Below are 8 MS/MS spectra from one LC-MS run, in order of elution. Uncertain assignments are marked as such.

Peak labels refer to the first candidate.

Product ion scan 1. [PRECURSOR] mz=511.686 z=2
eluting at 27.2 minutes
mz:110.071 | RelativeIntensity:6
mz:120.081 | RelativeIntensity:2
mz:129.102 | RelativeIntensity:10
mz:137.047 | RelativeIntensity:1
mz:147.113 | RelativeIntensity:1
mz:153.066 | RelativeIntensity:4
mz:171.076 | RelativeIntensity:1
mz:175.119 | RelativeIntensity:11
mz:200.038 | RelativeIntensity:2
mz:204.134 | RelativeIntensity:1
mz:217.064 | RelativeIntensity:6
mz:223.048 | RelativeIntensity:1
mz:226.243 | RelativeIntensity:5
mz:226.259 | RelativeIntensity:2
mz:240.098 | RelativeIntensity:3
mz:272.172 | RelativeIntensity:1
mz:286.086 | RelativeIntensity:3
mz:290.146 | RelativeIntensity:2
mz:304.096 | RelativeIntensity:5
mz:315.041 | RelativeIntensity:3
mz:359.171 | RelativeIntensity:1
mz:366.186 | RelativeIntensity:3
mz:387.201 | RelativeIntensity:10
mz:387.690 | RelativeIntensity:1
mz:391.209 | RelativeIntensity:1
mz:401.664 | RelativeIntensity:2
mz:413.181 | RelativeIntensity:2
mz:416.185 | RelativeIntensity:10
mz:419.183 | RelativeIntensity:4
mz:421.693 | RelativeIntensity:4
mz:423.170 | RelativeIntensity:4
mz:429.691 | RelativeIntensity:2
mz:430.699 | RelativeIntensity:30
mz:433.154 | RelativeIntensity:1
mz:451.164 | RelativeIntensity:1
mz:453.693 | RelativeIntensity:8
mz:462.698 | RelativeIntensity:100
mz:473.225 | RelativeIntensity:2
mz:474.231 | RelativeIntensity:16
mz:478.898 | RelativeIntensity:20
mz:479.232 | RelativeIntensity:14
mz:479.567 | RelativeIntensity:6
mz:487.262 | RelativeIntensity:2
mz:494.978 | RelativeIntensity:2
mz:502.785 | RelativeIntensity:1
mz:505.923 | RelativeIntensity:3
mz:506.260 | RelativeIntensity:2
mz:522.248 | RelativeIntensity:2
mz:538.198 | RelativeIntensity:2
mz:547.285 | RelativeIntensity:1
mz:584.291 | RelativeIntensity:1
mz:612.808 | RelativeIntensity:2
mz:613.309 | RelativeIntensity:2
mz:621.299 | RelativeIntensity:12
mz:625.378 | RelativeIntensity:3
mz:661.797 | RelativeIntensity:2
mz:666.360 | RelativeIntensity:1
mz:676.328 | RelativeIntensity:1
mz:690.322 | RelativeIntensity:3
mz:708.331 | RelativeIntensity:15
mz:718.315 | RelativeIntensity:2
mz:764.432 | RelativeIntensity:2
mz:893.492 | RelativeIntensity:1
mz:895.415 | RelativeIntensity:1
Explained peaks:
* 175.119 = y1 +R
* 290.146 = y2 +D
* 387.201 = y3 +P
* 474.231 = y4 +S
* 621.299 = y5 +F
* 708.331 = y6 +S
* 315.041 = b2 +S(+79.97)M(+15.99)
* 690.322 = y6-H2O
* 419.183 = y7-H2O(2+)
* 217.064 = b2-H3PO4
* 304.096 = b3-H3PO4
* 451.164 = b4-H3PO4
* 538.198 = b5-H3PO4
* 462.698 = p-H3PO4(2+)
* 120.081 = Imm-F
Sequence: S(+79.97)M(+15.99)SFSPDR
Estimated probability: 0.99
Lower-ranked matches: nothing close
Theoretical neutral mass: 1021.3576 Da
Bonds covered: 6 of 7
Precursor neutral mass: 1021.357 Da

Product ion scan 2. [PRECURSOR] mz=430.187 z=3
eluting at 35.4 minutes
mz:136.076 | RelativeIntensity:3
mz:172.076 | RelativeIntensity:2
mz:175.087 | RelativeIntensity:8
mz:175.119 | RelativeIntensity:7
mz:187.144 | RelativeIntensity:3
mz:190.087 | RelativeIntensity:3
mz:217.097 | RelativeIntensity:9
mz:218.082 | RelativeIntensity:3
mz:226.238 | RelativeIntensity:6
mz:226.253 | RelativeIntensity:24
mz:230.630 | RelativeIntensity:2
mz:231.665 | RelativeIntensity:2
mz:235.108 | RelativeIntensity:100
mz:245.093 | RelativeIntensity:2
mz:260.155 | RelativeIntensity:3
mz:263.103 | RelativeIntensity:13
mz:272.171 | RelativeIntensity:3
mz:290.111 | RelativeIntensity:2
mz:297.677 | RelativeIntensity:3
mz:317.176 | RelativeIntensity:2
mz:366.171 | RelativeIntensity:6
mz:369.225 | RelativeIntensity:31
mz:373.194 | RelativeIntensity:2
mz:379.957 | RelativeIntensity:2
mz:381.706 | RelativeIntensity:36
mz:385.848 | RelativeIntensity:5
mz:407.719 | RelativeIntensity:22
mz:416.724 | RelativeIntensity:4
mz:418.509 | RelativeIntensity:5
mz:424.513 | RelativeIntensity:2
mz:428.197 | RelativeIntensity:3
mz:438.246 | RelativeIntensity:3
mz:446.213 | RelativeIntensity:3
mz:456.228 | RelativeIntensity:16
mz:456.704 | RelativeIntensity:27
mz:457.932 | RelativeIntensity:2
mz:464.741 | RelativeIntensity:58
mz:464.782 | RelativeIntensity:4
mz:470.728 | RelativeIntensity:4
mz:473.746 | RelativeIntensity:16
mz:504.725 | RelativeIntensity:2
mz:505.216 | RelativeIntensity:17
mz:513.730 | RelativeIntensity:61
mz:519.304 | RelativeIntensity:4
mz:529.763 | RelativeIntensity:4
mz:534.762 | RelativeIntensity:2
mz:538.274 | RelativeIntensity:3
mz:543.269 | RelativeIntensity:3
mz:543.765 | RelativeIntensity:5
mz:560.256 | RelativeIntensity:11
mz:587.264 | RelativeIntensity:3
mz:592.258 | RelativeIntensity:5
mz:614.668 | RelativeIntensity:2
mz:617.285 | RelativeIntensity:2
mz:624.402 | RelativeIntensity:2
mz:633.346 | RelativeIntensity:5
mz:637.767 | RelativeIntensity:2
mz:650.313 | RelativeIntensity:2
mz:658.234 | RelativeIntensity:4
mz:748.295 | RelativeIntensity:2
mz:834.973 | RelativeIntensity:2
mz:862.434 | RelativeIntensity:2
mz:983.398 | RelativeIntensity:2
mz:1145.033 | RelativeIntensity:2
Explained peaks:
* 175.119 = y1 +R
* 272.171 = y2 +P
* 369.225 = y3 +P
* 428.197 = y6(2+) +YRS(+79.97)
* 456.704 = y7(2+) +G
* 513.730 = y8(2+) +N
* 587.264 = y9(2+) +F
* 263.103 = b2 +DF
* 438.246 = y4-H3PO4
* 297.677 = y5-H3PO4(2+)
* 407.719 = y7-H3PO4(2+)
* 464.741 = y8-H3PO4(2+)
* 504.725 = y8-H2O(2+)
* 505.216 = y8-NH3(2+)
* 538.274 = y9-H3PO4(2+)
* 245.093 = b2-H2O
* 235.108 = a2
* 424.513 = p-NH3(3+)
* 136.076 = Imm-Y
Sequence: DFNGYRS(+79.97)PPR
Estimated probability: 0.99
Lower-ranked matches: nothing close
Theoretical neutral mass: 1287.5398 Da
Bonds covered: 7 of 9
Precursor neutral mass: 1287.539 Da

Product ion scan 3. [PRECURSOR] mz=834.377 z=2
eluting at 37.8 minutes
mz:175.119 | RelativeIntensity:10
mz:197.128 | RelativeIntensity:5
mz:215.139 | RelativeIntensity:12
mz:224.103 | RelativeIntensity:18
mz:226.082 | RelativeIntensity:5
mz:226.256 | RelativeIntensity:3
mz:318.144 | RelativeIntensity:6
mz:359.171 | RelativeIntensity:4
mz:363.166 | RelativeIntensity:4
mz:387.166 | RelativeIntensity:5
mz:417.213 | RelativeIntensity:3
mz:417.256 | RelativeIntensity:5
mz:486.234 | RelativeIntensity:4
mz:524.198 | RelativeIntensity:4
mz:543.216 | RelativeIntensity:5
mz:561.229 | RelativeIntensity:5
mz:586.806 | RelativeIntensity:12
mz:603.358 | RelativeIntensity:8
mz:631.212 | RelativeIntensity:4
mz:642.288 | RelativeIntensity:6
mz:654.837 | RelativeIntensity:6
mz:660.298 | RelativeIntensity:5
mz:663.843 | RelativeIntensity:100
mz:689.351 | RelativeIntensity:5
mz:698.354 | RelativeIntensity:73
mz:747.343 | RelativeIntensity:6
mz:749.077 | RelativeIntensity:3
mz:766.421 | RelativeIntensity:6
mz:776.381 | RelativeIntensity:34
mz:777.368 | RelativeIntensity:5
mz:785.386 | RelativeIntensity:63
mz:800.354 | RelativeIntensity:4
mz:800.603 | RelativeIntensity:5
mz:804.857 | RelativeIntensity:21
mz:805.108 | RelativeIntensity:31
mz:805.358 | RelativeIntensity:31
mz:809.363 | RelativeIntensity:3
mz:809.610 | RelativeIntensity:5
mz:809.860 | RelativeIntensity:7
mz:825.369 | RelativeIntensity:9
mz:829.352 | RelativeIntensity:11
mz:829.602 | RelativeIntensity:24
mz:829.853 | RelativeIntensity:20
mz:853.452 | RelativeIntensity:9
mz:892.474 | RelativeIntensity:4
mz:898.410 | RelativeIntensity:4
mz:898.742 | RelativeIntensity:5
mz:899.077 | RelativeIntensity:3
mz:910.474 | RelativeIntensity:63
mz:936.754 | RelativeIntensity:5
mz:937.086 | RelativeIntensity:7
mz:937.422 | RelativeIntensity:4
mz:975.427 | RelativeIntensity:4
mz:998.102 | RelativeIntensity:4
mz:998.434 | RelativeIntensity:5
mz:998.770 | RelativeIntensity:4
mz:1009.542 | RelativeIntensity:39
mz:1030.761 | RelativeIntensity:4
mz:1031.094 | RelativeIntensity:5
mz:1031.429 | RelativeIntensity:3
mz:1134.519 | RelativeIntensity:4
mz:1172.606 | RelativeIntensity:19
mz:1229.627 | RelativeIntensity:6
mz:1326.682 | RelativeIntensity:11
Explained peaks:
* 175.119 = y1 +R
* 417.256 = y3 +NK
* 603.358 = y5 +SV
* 766.421 = y6 +Y
* 853.452 = y7 +S
* 910.474 = y8 +G
* 1009.542 = y9 +V
* 1172.606 = y10 +Y
* 586.806 = y10(2+)
* 1229.627 = y11 +G
* 1326.682 = y12 +P
* 663.843 = y12(2+)
* 747.343 = y13(2+) +S(+79.97)
* 654.837 = y12-H2O(2+)
* 698.354 = y13-H3PO4(2+)
* 561.229 = b6-H3PO4
* 660.298 = b7-H3PO4
* 785.386 = p-H3PO4(2+)
* 825.369 = p-H2O(2+)
* 318.144 = internal PGY
* 417.213 = internal PGYV
Sequence: SSS(+79.97)PGYVGSYSVNKR
Estimated probability: 0.98
Lower-ranked matches: nothing close
Theoretical neutral mass: 1666.7352 Da
Bonds covered: 11 of 14
Precursor neutral mass: 1666.739 Da

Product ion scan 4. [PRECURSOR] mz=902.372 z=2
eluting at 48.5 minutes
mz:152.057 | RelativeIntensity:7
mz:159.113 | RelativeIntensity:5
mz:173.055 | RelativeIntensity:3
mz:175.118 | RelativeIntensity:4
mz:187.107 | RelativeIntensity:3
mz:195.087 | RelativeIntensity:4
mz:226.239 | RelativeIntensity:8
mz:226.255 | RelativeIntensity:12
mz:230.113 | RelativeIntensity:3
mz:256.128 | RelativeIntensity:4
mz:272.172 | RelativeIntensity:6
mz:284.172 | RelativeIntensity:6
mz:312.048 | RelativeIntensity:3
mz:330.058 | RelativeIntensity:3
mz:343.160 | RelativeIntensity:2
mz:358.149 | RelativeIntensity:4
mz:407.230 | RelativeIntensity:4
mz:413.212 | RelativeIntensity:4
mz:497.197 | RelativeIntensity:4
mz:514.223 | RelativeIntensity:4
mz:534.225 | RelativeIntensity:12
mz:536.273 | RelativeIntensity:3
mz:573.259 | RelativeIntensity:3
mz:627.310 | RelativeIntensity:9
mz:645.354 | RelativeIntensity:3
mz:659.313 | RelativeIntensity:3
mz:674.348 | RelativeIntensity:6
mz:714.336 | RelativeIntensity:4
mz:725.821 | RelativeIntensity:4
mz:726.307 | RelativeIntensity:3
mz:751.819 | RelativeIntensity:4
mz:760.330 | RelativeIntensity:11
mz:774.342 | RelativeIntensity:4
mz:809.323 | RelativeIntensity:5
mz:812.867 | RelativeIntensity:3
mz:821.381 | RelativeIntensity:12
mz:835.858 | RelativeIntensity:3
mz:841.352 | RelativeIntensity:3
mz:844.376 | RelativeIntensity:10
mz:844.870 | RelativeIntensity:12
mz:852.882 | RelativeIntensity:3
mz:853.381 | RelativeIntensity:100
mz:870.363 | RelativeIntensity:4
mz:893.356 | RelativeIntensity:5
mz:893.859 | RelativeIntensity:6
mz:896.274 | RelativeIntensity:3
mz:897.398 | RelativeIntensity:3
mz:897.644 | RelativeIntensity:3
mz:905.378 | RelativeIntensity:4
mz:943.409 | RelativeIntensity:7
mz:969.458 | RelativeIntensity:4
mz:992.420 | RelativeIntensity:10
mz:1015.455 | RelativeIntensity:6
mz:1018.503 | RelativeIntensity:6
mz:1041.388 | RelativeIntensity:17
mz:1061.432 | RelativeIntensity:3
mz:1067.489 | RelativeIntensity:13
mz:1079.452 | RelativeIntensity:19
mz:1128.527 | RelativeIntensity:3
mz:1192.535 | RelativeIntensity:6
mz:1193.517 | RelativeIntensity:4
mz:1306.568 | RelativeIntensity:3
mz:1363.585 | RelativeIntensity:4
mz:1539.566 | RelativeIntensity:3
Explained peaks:
* 284.172 = y2 +HK
* 413.212 = y3 +E
* 659.313 = y5 +M(+15.99)V
* 774.342 = y6 +D
* 905.378 = y7 +M
* 992.420 = y8 +S
* 1079.452 = y9 +S
* 1192.535 = y10 +L
* 1306.568 = y11 +N
* 1363.585 = y12 +G
* 725.821 = y13(2+) +S
* 809.323 = y14(2+) +S(+79.97)
* 187.107 = b2 +SV
* 1015.455 = y9-CH4SO
* 1061.432 = y9-H2O
* 1128.527 = y10-CH4SO
* 760.330 = y14-H3PO4(2+)
* 256.128 = b3-H3PO4
* 343.160 = b4-H3PO4
* 514.223 = b6-H3PO4
* 627.310 = b7-H3PO4
* 714.336 = b8-H3PO4
* 159.113 = a2
* 853.381 = p-H3PO4(2+)
* 870.363 = p-CH4SO(2+)
* 893.356 = p-H2O(2+)
* 893.859 = p-NH3(2+)
Sequence: SVS(+79.97)SGNLSSMDM(+15.99)VEHK
Estimated probability: 0.95
Lower-ranked matches: nothing close
Theoretical neutral mass: 1802.7216 Da
Bonds covered: 12 of 15
Precursor neutral mass: 1802.729 Da

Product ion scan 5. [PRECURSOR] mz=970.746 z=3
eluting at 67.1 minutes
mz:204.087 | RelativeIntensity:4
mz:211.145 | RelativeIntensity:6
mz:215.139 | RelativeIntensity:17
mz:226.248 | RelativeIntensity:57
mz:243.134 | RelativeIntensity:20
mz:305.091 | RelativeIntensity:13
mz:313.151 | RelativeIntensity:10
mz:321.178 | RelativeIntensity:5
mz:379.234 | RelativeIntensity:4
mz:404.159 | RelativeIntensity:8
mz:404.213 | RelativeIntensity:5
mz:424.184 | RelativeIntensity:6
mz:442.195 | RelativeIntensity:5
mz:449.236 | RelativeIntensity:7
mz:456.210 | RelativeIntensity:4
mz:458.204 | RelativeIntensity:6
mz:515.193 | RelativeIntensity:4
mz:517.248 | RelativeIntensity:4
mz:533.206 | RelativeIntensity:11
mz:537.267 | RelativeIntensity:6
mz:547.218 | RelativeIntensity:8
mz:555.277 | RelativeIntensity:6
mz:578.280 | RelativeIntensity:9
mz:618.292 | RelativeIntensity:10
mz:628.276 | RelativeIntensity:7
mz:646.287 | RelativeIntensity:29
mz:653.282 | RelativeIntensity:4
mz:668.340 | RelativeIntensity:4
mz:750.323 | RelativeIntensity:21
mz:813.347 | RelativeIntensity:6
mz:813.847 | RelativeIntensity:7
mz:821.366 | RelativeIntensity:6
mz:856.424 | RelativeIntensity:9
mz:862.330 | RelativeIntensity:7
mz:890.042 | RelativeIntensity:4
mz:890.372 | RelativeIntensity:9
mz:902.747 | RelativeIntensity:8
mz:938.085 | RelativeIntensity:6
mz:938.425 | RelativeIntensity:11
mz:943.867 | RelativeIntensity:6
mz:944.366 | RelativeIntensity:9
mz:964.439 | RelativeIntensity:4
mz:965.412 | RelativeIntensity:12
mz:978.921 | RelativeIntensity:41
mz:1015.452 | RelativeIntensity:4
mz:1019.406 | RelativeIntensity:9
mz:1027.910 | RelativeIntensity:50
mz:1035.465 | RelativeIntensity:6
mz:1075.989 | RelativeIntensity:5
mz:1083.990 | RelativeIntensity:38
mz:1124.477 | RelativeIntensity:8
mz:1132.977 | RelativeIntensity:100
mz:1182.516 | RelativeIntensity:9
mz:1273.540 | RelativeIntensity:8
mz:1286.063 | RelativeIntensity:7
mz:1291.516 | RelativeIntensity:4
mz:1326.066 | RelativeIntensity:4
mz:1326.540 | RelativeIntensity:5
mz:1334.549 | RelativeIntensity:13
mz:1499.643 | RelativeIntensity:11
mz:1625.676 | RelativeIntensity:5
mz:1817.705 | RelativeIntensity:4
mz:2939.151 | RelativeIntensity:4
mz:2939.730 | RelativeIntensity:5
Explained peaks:
* 321.178 = y3 +SSK
* 449.236 = y5 +GA
* 578.280 = y6 +E
* 750.323 = y8 +GD
* 821.366 = y9 +A
* 1015.452 = y11 +GH
* 1273.540 = y14 +GSN
* 1499.643 = y16 +PE
* 862.330 = y18(2+) +GS(+79.97)
* 943.867 = y19(2+) +Y
* 1027.910 = y21(2+) +PA
* 1132.977 = y23(2+) +PL
* 1182.516 = y24(2+) +V
* 1334.549 = y27(2+) +SGC(+57.02)
* 890.042 = y27(3+)
* 243.134 = b2 +IE
* 547.218 = b5 +SGC(+57.02)
* 646.287 = b6 +V
* 856.424 = b8 +PL
* 1625.676 = y18-H3PO4
* 813.347 = y18-H3PO4(2+)
* 978.921 = y21-H3PO4(2+)
* 1019.406 = y21-NH3(2+)
* 1035.465 = y22-H3PO4(2+)
* 1083.990 = y23-H3PO4(2+)
* 1124.477 = y23-NH3(2+)
* 628.276 = b6-H2O
* 215.139 = a2
* 618.292 = a6
* 938.085 = p-H3PO4(3+)
* 211.145 = internal PL
* 305.091 = internal SGC(+57.02)
* 379.234 = internal PLPA
* 404.159 = internal SGC(+57.02)V
* 813.847 = y18-H3PO4(2+)+i
* 890.372 = y27(3+)+i
* 938.425 = p-H3PO4(3+)+i
* 944.366 = y19(2+)+i
Sequence: IESGC(+57.02)VPLPAYGS(+79.97)PEGSNGHAGDEGASSK
Estimated probability: 0.99
Lower-ranked matches: nothing close
Theoretical neutral mass: 2909.2175 Da
Bonds covered: 14 of 28
Precursor neutral mass: 2909.216 Da

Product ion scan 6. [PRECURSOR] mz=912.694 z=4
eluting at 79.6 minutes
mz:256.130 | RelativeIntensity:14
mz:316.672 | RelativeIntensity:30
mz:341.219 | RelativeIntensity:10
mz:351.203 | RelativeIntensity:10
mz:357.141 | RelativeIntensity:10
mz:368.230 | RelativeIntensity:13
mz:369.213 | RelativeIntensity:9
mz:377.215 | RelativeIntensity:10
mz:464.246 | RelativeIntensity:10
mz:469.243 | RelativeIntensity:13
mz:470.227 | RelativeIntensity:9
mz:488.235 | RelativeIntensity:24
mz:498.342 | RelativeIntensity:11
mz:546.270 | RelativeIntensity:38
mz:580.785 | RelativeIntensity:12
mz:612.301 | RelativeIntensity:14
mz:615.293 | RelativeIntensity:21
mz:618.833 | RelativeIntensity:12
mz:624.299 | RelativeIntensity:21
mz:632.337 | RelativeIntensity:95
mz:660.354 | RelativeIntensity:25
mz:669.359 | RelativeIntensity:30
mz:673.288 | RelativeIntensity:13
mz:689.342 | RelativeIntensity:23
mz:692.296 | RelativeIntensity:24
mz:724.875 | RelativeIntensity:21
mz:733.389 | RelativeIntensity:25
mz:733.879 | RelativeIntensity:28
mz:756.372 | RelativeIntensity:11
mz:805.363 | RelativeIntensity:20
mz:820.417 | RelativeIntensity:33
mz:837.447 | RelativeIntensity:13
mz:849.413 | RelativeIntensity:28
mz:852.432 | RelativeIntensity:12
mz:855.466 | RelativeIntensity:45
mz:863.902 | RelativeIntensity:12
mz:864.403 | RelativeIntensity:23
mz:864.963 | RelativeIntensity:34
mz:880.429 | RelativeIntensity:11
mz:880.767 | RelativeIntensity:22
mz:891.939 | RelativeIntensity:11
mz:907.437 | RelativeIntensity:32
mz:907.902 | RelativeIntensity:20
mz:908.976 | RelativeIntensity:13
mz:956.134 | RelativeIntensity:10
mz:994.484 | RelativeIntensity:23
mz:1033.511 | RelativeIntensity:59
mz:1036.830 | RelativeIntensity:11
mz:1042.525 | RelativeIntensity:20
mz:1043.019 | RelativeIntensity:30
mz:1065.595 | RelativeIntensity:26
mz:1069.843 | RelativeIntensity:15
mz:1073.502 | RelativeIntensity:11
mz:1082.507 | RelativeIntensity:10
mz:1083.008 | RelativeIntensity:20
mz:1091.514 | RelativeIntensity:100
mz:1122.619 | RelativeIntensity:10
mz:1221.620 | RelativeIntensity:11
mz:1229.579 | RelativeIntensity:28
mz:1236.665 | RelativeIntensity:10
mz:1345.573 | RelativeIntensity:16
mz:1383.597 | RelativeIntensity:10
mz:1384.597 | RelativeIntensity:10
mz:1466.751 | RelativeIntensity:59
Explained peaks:
* 377.215 = y3 +TTR
* 464.246 = y4 +S
* 632.337 = y6 +PA
* 316.672 = y6(2+)
* 733.389 = y7 +T
* 820.417 = y8 +S
* 994.484 = y10 +SS
* 546.270 = y11(2+) +P
* 1345.573 = y13 +SS(+79.97)
* 673.288 = y13(2+)
* 488.235 = b5
* 855.466 = b9
* 1065.595 = b11 +PI
* 1122.619 = b12 +G
* 1236.665 = b13 +N
* 618.833 = b13(2+)
* 669.359 = b14(2+) +T
* 1466.751 = b15 +E
* 733.879 = b15(2+)
* 580.785 = y12-H3PO4(2+)
* 624.299 = y13-H3PO4(2+)
* 1042.525 = y23-H3PO4(2+)
* 1082.507 = y23-H2O(2+)
* 357.141 = b4-H2O
* 470.227 = b5-H2O
* 837.447 = b9-H2O
* 660.354 = b14-H2O(2+)
* 724.875 = b15-H2O(2+)
* 852.432 = b18-H2O(2+)
* 908.976 = b19-H2O(2+)
* 256.130 = internal PGT
* 368.230 = internal KPAA
* 369.213 = internal PGTL
* 469.243 = internal PSGAGV
* 612.301 = internal PIGNTE
* 1043.019 = y23-H3PO4(2+)+i
* 1083.008 = y23-H2O(2+)+i
Sequence: SESALKPAAPIGNTEPGTLPSGAGVSS(+79.97)PSSSTPASTTR
Estimated probability: 0.85
Lower-ranked matches: nothing close
Theoretical neutral mass: 3646.7363 Da
Bonds covered: 15 of 37
Precursor neutral mass: 3646.747 Da

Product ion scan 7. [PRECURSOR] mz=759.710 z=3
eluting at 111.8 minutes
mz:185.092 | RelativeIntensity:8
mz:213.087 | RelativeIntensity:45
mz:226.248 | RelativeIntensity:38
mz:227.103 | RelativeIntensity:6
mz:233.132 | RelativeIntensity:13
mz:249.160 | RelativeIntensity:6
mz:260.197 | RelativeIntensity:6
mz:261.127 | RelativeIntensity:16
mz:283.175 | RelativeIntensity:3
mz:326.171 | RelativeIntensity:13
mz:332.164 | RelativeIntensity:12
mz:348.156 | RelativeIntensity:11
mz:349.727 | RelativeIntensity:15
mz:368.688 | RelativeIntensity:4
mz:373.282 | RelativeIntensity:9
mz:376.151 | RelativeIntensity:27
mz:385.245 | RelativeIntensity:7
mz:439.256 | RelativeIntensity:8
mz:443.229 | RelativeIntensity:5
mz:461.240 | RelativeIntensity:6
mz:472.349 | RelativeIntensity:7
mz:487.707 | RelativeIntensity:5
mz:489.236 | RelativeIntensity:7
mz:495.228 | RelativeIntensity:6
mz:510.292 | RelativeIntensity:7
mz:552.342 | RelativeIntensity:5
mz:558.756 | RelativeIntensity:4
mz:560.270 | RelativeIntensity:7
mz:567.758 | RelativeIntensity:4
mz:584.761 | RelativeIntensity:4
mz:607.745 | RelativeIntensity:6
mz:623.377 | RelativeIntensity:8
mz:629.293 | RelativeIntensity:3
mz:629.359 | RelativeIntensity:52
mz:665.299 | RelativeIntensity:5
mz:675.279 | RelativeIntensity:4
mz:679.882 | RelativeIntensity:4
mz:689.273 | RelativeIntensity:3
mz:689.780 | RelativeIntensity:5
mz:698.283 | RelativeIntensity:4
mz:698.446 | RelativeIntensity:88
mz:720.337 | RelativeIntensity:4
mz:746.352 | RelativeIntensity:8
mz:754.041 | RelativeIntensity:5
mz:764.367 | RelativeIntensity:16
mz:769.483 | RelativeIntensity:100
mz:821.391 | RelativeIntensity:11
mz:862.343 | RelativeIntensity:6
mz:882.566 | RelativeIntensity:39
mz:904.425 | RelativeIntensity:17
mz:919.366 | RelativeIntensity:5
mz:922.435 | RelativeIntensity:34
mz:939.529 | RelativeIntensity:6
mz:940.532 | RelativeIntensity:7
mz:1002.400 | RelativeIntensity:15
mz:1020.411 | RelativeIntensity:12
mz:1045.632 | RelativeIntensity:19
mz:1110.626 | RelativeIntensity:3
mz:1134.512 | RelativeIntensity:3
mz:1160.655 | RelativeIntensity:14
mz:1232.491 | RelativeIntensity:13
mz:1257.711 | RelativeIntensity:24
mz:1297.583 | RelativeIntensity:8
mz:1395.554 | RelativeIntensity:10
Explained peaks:
* 260.197 = y2 +LK
* 373.282 = y3 +L
* 472.349 = y4 +V
* 698.446 = y6 +PE
* 349.727 = y6(2+)
* 769.483 = y7 +A
* 385.245 = y7(2+)
* 882.566 = y8 +I
* 1045.632 = y9 +Y
* 1160.655 = y10 +D
* 1257.711 = y11 +P
* 629.359 = y11(2+)
* 679.882 = y12(2+) +T
* 261.127 = b2 +M(+15.99)L
* 332.164 = b3 +A
* 495.228 = b4 +Y
* 862.343 = b7 +S(+79.97)TV
* 919.366 = b8 +G
* 1020.411 = b9 +T
* 1232.491 = b11 +PD
* 1395.554 = b12 +Y
* 665.299 = b6-H3PO4
* 764.367 = b7-H3PO4
* 821.391 = b8-H3PO4
* 922.435 = b9-H3PO4
* 1002.400 = b9-H2O
* 1134.512 = b11-H3PO4
* 1297.583 = b12-H3PO4
* 233.132 = a2
* 754.041 = p-NH3(3+)
* 185.092 = internal PD-CO
* 213.087 = internal PD
* 227.103 = internal PE
* 326.171 = internal PEV
* 376.151 = internal PDY
* 439.256 = internal PEVL
* 489.236 = internal PDYI
* 552.342 = internal PEVLL
* 560.270 = internal PDYIA
Sequence: M(+15.99)LAYS(+79.97)TVGTPDYIAPEVLLK
Estimated probability: 0.65
Lower-ranked matches: M(+15.99)LAYST(+79.97)VGTPDYIAPEVLLK (prob. 0.30)
The site of the modification is ambiguous.
Precursor neutral mass: 2276.108 Da

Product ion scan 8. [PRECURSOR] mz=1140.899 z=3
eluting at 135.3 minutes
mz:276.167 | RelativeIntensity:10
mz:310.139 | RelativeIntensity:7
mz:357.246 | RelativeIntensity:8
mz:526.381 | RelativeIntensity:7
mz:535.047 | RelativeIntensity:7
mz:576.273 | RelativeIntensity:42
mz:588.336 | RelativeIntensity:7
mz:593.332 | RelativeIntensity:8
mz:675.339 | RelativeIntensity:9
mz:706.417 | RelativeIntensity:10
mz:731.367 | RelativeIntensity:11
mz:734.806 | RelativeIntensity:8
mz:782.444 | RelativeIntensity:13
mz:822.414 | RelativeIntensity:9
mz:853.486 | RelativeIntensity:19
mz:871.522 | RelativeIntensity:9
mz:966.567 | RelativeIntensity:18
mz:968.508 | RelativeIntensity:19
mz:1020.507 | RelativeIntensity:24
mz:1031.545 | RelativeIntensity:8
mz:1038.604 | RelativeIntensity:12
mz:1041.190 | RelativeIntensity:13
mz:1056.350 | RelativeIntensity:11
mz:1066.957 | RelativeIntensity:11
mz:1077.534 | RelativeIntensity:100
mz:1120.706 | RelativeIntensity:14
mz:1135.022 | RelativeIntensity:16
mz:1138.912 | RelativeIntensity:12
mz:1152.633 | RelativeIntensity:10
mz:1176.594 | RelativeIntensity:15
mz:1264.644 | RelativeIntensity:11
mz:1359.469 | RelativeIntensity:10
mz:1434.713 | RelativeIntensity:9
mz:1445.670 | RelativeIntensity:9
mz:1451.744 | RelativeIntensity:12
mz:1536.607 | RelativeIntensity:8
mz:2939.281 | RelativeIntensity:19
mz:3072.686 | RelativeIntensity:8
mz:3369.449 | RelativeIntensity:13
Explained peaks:
* 276.167 = y2 +TR
* 576.273 = y5 +GNE
* 675.339 = y6 +V
* 822.414 = y7 +F
* 1020.507 = y9 +PT
* 1077.534 = y10 +G
* 1176.594 = y11 +V
* 1434.713 = y14 +GNS
* 1135.022 = y22(2+)
* 593.332 = b6
* 706.417 = b7 +L
* 853.486 = b8 +F
* 966.567 = b9 +I
* 1152.633 = b11 +AD
* 310.139 = internal PPD
Sequence: ALPPDVLFIADPEGS(+79.97)LLGTGNSVGPTFVGNETR
Estimated probability: 0.45
Lower-ranked matches: ALPPDVLFIADPEGSLLGT(+79.97)GNSVGPTFVGNETR (prob. 0.30); ALPPDVLFIADPEGSLLGTGNS(+79.97)VGPTFVGNETR (prob. 0.10)
The site of the modification is ambiguous.
Precursor neutral mass: 3419.675 Da

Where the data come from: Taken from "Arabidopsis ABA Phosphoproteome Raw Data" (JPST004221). The origin of the sample is Arabidopsis thaliana. The study tracks how the Arabidopsis phosphoproteome responds to abscisic acid over time in shoots and roots. Two-week-old wild-type Col-0 seedlings were treated with 50 µM ABA for 0, 15, 30 and 90 min, with three independent biological replicates per condition. Sample conditions: strain: Col-0; genotype: wild type; material: shoot; treatment: abscisic acid (ABA); dose: 50 µM; time: 90 min; extract: phosphopeptide enrichment (HAMMOC). Digestion of the proteins employed trypsin. Mass spectrometer Q Exactive, fragmentation HCD.